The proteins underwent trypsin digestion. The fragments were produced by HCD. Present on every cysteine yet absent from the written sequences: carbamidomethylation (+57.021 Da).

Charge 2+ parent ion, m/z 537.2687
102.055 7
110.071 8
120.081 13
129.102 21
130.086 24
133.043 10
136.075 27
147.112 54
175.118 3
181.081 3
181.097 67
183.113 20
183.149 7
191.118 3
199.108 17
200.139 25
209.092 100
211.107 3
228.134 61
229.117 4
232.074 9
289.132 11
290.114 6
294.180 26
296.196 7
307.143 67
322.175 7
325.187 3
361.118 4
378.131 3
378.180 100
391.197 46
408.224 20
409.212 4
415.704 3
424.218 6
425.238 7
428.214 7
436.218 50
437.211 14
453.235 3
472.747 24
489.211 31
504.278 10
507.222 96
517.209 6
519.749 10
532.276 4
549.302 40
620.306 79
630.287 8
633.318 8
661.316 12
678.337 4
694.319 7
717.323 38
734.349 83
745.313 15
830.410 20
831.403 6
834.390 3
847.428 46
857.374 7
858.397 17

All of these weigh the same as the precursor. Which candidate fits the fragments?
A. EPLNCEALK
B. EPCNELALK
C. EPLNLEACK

C, that is, EPLNLEACK.

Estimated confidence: confident, 99%
Assigned peaks: 102.055 is a1+ | 129.102 is y1-H2O+ | 130.086 is y1-NH3+ | 133.043 is imm(C(cam)) | 147.112 is y1+ | 199.108 is a2+ | 200.139 is LN-CO internal | 209.092 is b2-H2O+ | 228.134 is LN internal | 232.074 is AC internal | 289.132 is y2-H2O+ | 290.114 is y2-NH3+ | 307.143 is y2+ | 322.175 is b3-H2O+ | 325.187 is PLN internal | 361.118 is EAC internal | 378.180 is y3+ | 415.704 is y7-NH3++ | 424.218 is y7++ | 428.214 is NLEA internal | 436.218 is b4-H2O+ | 472.747 is y8++ | 489.211 is y4-H2O+ | 507.222 is y4+ | 549.302 is b5-H2O+ | 620.306 is y5+ | 717.323 is y6-NH3+ | 734.349 is y6+ | 830.410 is y7-NH3+ | 847.428 is y7+